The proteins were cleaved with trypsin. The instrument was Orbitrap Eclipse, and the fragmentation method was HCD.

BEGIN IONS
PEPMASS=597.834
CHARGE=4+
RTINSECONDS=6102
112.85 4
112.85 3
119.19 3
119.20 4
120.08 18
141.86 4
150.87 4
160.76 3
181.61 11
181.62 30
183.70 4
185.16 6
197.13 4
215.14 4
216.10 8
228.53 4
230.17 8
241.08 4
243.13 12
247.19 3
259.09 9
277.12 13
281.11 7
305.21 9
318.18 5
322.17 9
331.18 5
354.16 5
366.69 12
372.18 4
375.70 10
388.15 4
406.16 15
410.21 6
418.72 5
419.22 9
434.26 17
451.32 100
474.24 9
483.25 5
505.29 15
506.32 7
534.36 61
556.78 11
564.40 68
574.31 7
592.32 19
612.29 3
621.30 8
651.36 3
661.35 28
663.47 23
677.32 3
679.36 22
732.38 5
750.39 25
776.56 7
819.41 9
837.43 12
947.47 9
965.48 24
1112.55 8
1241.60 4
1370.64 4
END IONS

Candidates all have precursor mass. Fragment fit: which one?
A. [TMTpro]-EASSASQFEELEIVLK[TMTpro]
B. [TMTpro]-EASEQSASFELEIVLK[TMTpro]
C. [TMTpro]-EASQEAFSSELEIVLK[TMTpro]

Chosen: A ([TMTpro]-EASSASQFEELEIVLK[TMTpro]). The b and y ions that match come to 14 for A, 9 for B and 9 for C.

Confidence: 99%
Identified fragments: imm. F (120.08) | int. EL-CO (215.14) | int. SQ (216.10) | int. EE-H2O (241.08) | int. EL (243.13) | int. EE (259.09) | int. FE (277.12) | whole tag (305.21) | int. EEL-H2O (354.16) | int. EEL (372.18) | int. FEE-H2O (388.15) | int. FEE (406.16) | b1 (434.26) | y1 (451.32) | b2 (505.29) | y2 (564.40) | b3-H2O (574.31) | b3 (592.32) | a4 (651.36) | b4-H2O (661.35) | y3 (663.47) | b4 (679.36) | b5-H2O (732.38) | b5 (750.39) | y4 (776.56) | b6-H2O (819.41) | b6 (837.43) | b7-H2O (947.47) | b7 (965.48) | b8 (1112.55) | b9 (1241.60) | b10 (1370.64)